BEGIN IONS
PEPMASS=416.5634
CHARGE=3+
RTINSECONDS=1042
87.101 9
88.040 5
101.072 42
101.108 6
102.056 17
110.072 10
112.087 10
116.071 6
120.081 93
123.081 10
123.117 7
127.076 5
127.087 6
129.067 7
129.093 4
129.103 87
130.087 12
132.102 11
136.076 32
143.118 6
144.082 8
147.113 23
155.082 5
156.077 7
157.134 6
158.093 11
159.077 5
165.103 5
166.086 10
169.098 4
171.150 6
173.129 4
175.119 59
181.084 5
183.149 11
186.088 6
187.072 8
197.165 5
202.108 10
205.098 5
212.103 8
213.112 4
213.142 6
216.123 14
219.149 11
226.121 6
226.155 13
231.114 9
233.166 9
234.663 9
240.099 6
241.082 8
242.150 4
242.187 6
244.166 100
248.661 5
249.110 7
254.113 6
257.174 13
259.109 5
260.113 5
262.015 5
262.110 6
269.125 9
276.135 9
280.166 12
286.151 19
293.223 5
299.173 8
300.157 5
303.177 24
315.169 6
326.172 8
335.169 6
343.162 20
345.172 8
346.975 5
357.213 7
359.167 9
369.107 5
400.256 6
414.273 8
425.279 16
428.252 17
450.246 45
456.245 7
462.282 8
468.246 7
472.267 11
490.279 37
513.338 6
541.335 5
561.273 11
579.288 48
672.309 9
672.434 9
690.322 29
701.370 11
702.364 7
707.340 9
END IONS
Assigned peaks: 120.081 is F immonium; 175.119 is y(1); 579.288 is y(4); 450.246 is y(3); 101.072 is Q immonium; 690.322 is y(5)-NH3; 303.177 is y(2); 286.151 is y(2)-NH3; 428.252 is b(4); 102.056 is E immonium; 158.093 is y(1)-NH3; 561.273 is y(4)-H2O; 112.087 is R-NH3 immonium; 707.340 is y(5); 345.172 is y(5)-H2O^2+; 357.213 is b(3); 242.187 is b(2); 315.169 is internal KDA; 101.108 is K immonium; 400.256 is a(4); 513.338 is a(5); 88.040 is D immonium; 541.335 is b(5); 300.157 is internal DAL
Peptide matches:
  LKDALQEFQR, 99%
Formula: C55H90N16O17
Calculated mass: 1246.6670 Da
Explained intensity: 37%
Bonds covered: 8 of 9
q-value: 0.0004
From protein: Uncharacterized protein (NITMOv2_4135, A0A0K2GIS9)
Residues: 152-161
Organism: Nitrospira moscoviensis
Precursor neutral mass: 1246.668 Da

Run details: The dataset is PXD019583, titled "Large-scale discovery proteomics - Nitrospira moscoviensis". Sample origin: Nitrospira moscoviensis. Conditions of this sample: strain: M-1; genome: NZ_CP011801.1; material: cells; medium: NOB mineral salts medium with nitrite; setting: membrane bioreactor, steady state; extract: membrane protein fraction (DDM solubilised). Proteolysis: trypsin. These spectra were measured on Q Exactive.